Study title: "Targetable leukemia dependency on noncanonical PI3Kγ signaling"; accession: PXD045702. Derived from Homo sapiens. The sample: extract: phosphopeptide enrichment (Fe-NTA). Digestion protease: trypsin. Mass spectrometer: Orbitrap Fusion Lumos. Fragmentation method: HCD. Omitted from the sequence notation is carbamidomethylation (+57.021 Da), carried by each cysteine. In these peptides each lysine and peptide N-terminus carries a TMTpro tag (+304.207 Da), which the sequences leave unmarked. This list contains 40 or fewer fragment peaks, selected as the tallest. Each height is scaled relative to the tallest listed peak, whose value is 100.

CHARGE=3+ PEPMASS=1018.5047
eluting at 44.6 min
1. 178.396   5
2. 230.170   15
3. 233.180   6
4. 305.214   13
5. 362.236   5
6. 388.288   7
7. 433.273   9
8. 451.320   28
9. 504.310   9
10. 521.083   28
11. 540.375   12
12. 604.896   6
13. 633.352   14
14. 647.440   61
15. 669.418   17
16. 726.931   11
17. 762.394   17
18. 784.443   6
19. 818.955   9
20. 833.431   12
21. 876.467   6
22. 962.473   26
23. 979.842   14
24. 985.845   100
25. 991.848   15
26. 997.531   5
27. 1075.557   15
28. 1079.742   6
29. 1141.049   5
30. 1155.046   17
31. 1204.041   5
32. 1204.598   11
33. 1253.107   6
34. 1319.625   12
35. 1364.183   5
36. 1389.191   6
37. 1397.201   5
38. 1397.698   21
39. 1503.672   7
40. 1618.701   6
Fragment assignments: y1 at 451.320; y3 at 647.440; y4 at 1079.742; y4(2+) at 540.375; y5(2+) at 604.896; y6(2+) at 669.418; y7(2+) at 726.931; y8(2+) at 784.443; b1 at 362.236; b2 at 433.273; b3 at 504.310; b4 at 633.352; b5 at 762.394; b6 at 833.431; b7 at 962.473; b8 at 1075.557; b9 at 1204.598; b10 at 1319.625; b16(2+) at 1204.041; y9-98(2+) at 818.955; y10-98(2+) at 876.467; y12-98(2+) at 997.531; b12-98 at 1503.672; b13-98 at 1618.701; b16-98(2+) at 1155.046; b18-98(2+) at 1253.107; parent-98(3+) at 985.845; intact tag at 305.214
Peptide: GAAEEAELEDS[+79.9663]DDEEKPVK
How sure: 0.99
Also possible: -
Modified residues: phosphorylation on S11; Molecular formula: C108[13C]21H209N24[15N]6O51P; Monoisotopic mass: 3052.4947 Da; Mass error: -0.8 ppm; Matched intensity: 78%; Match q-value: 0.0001; Source protein: Tuftelin-interacting protein 11 (TFIP11, Q9UBB9); Location: 88-106; Protein's organism: Homo sapiens